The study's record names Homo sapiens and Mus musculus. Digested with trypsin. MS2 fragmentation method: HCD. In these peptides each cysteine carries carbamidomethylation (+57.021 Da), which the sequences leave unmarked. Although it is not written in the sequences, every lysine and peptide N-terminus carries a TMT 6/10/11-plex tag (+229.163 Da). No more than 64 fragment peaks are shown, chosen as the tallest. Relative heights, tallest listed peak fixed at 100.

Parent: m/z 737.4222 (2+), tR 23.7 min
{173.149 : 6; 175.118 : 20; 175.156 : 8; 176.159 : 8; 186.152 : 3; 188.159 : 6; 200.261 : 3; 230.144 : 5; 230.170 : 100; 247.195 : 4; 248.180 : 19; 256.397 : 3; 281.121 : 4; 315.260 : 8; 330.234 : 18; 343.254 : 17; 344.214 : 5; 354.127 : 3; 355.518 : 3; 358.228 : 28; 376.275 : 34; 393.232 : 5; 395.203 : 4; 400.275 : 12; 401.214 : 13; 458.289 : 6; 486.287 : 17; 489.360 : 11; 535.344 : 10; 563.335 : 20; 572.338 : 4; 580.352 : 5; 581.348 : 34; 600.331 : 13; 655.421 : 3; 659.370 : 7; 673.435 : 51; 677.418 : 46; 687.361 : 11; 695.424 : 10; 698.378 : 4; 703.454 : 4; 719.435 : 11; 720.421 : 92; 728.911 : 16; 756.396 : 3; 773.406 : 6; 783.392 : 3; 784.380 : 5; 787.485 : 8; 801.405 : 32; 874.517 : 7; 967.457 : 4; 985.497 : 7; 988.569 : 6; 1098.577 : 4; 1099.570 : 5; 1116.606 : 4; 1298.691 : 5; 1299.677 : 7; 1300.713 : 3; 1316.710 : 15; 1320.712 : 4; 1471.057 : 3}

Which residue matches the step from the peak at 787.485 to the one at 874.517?
The gap amounts to 87.032; the matching residue is serine (S) at residue mass 87.032.

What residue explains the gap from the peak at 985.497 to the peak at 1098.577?
A residue mass of 113.084, that of leucine or isoleucine (L/I), matches the observed gap of 113.080.

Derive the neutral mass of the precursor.
1472.830 Da, i.e. (m/z − 1.00728) × 2.

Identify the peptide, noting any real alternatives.
1. QQNSNPSLK (very high)

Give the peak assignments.
376.275 [y1]; 489.360 [y2]; 787.485 [y5]; 874.517 [y6]; 988.569 [y7]; 358.228 [b1]; 486.287 [b2]; 600.331 [b3]; 687.361 [b4]; 801.405 [b5]; 985.497 [b7]; 1098.577 [b8]; 783.392 [b5-H2O]; 784.380 [b5-NH3]; 330.234 [a1]; 458.289 [a2]; 572.338 [a3]; 659.370 [a4]; 773.406 [a5]; 728.911 [precursor-NH3(2+)]; 230.170 [intact tag]

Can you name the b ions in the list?
b1, b2, b3, b4, b5, b7 and b8.

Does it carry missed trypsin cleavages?
No, none.

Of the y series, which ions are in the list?
y1, y2, y5, y6 and y7.

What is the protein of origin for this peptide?
RNA-binding protein 34 (Rbm34, Q8C5L7, Mus musculus), residues 374 to 382.